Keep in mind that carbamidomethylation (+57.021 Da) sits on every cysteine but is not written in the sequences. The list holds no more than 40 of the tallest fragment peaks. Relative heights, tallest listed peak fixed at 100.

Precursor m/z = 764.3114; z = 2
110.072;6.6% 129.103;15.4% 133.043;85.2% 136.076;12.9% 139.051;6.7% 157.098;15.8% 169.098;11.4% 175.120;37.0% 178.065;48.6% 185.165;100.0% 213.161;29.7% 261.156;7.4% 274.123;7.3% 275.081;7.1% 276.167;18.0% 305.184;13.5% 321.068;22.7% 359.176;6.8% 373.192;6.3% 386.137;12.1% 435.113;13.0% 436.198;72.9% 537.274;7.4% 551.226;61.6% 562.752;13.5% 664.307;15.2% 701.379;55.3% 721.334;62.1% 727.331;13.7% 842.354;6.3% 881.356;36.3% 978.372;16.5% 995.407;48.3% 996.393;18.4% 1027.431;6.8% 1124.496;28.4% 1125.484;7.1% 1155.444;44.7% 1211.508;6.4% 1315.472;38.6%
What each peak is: a2 (185.17) | imm. C(cam) (133.04) | y3 (436.20) | y6 (721.33) | y4 (551.23) | y8 (995.41) | y9 (1155.44) | y10 (1315.47) | y1 (175.12) | y7 (881.36) | b2 (213.16) | int(CC) (321.07) | y2 (276.17) | y8-NH3 (978.37) | y5 (664.31) | int(CCN) (435.11) | int(IC) (274.12) | int(CN) (275.08) | b3 (373.19)
Proposed sequence: VICCNCGIDCTR, firm
Mods: only the fixed ones
Elemental formula: C57H98N20O21S4
Calculated monoisotopic mass: 1526.6098 Da
Error: -1.0 ppm
Protein match: RSC complex subunit (NCU08003, Q7SAN7)
Location: 327-338
Protein's organism: Neurospora crassa

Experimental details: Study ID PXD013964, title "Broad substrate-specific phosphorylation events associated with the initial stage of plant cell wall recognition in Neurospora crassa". The sample was obtained from Neurospora crassa. Conditions of this sample: strain: FGSC 2489; genotype: wild type; medium: Vogel's salts, pre-grown on 2% sucrose; treatment: cellobiose; dose: 0.5%; time: 2 minute. Digestion protease: trypsin. Instrument used: Q Exactive.